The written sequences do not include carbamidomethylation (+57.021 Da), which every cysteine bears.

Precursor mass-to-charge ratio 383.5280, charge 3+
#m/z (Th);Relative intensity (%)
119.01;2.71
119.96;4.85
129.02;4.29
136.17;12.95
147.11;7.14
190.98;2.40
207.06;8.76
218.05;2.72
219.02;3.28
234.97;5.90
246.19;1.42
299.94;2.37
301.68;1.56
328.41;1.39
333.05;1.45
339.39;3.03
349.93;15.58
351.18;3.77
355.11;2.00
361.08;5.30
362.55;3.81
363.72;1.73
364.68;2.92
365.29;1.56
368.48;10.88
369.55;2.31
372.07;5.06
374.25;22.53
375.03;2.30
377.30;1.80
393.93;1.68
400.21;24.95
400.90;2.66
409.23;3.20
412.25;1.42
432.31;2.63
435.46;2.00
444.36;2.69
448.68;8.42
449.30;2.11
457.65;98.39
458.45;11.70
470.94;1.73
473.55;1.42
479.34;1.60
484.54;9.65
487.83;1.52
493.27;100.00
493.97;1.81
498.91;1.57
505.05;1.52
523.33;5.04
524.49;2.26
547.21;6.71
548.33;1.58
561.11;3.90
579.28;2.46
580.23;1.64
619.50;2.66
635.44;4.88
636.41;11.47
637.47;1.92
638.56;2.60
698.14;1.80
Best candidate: YADTHEWVK [almost certain, 99%]
Mods: none; Chemical formula: C53H73N13O16; Matched intensity: 60%; Bonds covered: 5 of 8; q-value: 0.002; Precursor neutral mass: 1147.562 Da; Order not shown by the fragments: T4-H5, E6-V8
What each peak is:
- 129.02: y1-H2O
- 147.11: y1
- 207.06: a2
- 234.97: b2
- 349.93: b3 or y5++
- 400.21: y6++
- 448.68: y7-H2O++
- 457.65: y7++
- 484.54: y8-H2O++ or y8-NH3++
- 493.27: y8++
- 561.11: y4

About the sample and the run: The sample is from Oryza sativa. The sample: material: undifferentiated cultured cells; extract: tryptic digest; fraction: SCX fraction 5. The protease here was trypsin. The data come from LTQ Orbitrap. Fragment m/z values are accurate only to about 0.5.